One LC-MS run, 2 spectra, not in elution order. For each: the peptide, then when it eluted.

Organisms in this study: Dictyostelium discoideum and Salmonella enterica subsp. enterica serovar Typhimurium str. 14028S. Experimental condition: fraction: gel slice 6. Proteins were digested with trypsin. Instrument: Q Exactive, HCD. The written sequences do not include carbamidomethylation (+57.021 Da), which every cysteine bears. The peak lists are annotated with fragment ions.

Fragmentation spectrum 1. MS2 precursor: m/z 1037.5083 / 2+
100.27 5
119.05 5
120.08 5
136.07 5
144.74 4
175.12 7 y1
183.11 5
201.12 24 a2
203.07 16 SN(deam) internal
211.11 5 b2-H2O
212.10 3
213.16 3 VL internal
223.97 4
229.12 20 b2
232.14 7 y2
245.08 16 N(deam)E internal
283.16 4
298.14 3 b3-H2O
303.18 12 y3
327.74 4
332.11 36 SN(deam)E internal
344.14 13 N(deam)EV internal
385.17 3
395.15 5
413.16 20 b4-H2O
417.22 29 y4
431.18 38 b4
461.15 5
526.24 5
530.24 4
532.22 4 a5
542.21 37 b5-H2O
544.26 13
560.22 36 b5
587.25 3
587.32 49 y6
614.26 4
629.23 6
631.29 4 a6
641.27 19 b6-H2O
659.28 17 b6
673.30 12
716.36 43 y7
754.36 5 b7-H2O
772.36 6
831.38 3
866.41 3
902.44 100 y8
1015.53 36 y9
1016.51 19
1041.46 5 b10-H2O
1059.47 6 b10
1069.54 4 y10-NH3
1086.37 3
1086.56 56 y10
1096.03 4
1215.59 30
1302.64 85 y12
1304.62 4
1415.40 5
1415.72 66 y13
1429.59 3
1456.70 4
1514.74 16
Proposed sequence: EVSN(deam)EVLSEAIWEGLNAGR (secure, 99%)
Eluted at 23.1 min

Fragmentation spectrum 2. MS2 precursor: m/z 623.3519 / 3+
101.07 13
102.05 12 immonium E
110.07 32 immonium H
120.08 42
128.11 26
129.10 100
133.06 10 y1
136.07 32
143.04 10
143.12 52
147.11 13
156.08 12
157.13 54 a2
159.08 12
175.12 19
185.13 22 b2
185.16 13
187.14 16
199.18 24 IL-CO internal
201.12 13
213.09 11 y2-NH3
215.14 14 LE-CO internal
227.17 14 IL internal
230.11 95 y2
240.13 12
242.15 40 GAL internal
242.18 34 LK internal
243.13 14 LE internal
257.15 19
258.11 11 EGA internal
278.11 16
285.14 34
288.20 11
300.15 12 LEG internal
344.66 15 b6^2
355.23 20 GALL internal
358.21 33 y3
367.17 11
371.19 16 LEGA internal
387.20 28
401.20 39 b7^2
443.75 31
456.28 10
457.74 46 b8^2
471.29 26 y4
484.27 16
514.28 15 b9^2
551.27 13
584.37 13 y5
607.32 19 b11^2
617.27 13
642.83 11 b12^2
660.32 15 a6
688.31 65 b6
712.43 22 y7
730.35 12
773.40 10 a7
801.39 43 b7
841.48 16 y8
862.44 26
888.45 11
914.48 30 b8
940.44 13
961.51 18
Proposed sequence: ALNDHHILLEGALLKPN (secure, 99%)
Eluted at 14.1 min